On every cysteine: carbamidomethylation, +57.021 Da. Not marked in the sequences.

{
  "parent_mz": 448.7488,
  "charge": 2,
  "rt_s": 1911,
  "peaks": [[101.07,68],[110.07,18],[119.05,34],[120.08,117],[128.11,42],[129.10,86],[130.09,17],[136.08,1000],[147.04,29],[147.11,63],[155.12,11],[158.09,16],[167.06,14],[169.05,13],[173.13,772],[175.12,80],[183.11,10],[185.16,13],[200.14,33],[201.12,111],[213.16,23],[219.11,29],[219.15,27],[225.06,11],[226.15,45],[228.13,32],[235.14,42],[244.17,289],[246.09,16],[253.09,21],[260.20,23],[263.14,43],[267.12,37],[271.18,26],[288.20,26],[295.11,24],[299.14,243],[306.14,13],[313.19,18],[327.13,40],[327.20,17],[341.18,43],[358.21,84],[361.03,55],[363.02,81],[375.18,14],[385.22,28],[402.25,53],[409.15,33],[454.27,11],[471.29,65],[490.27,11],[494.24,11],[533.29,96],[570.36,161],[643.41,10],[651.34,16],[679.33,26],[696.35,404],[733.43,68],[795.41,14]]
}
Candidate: YYVLNPK
Posterior probability: 0.99
Modifications: none; Calculated monoisotopic mass: 895.4804 Da; Error: +3.0 ppm; Cleavages seen: 6 of 6; Precursor neutral mass: 895.483 Da
Peak annotations:
136.08 immonium Y
244.17 y2
299.14 a2
570.36 y5
129.10 y1-H2O
358.21 y3
733.43 y6
471.29 y4
147.11 y1
226.15 y2-H2O
263.14 int(YV)
341.18 y3-NH3
235.14 int(YV-CO)
327.13 b2
200.14 int(LN-CO)
228.13 int(LN)
213.16 int(VL)
130.09 y1-NH3
327.20 int(VLN)
185.16 int(VL-CO)
454.27 y4-NH3
490.27 int(YVLN)
Apparently also in the isolation window: TVYMNIR (2+, m/z 448.74): y1 175.12, b2 201.12, y2 288.20, y3 402.25, y4 533.29, y5 696.35, y6 795.41

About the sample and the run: Source species: Chlamydomonas reinhardtii. Conditions of this sample: strain: 21gr (CC-1690, mt+); genotype: wild type; material: cilia. Protease used: trypsin. Spectra were recorded on Q Exactive HF using HCD fragmentation.